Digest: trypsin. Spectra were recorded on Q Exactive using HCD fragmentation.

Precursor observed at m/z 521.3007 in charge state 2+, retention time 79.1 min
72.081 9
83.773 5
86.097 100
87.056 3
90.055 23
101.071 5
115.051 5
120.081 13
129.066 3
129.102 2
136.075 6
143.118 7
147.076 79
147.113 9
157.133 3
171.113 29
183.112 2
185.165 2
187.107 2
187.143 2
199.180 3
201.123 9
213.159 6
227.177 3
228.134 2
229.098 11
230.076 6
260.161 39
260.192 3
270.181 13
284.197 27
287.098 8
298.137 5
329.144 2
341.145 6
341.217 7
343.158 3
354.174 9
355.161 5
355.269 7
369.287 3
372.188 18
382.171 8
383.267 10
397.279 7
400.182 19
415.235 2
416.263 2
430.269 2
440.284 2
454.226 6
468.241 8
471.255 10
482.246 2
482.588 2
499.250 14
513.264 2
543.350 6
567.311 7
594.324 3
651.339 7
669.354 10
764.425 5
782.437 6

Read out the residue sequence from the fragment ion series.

The precursor's neutral mass is 1040.587 Da, given m/z 521.3007 and charge 2+.

y-ion ladder, read starting at the C-terminus, from H2O plus a proton (19.018):
y1 90.055: +71.037 = A
y2 147.076: +57.021 = G
y3 260.161: +113.085 = L/I
y5 430.269: +170.108 = a mass that would fit A + V, or G + L/I
y6 543.350: +113.081 = L/I
The last y ion falls 498.24 short of MH+, which corresponds to unidentified residues

b series (read from the N-terminus; start 1.007, a proton):
b 115.051: +114.044 = a gap consistent with N, or G + G
b 230.076: +115.025 = D
b 287.098: +57.022 = G
b 400.182: +113.084 = L/I
b 499.250: +99.068 = V
b 669.354: +170.104 = a mass that would fit A + V, or G + L/I
b 782.437: +113.083 = L/I
End of the b ladder to MH+ - H2O: 241.15 = a mass that would fit L/I + Q

Across the two ladders, b 669.354 to the complement of y 430.269: 57.02 = G

From these steps alone: [gap 114.044]DGLVLGLLGA. L stands for leucine or isoleucine, which have the same mass.

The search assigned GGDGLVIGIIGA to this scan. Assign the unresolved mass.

- GG: calculated 114.043, observed 114.044
Total: 1040.587 Da calculated, 1040.587 Da from the precursor.

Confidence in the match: 99%
Interpreted peaks: imm(V) at 72.081 | imm(L/I) at 86.097 | a2 at 87.056 | y1 at 90.055 | b2 at 115.051 | y2-H2O at 129.066 | internal GL-CO at 143.118 | y2 at 147.076 | internal GL at 171.113 | internal LV-CO at 185.165 | internal II-CO at 199.180 | internal LV at 213.159 | internal II at 227.177 | b3 at 230.076 | y3 at 260.161 | internal GLV at 270.181 | internal IGI at 284.197 | b4 at 287.098 | internal GIIG at 341.217 | internal GDGL at 343.158 | a5 at 372.188 | b5-H2O at 382.171 | internal GLVI at 383.267 | internal IGII at 397.279 | b5 at 400.182 | y5 at 430.269 | a6 at 471.255 | b6 at 499.250 | y6 at 543.350 | b7-H2O at 594.324 | b8-H2O at 651.339 | b8 at 669.354 | b9-H2O at 764.425 | b9 at 782.437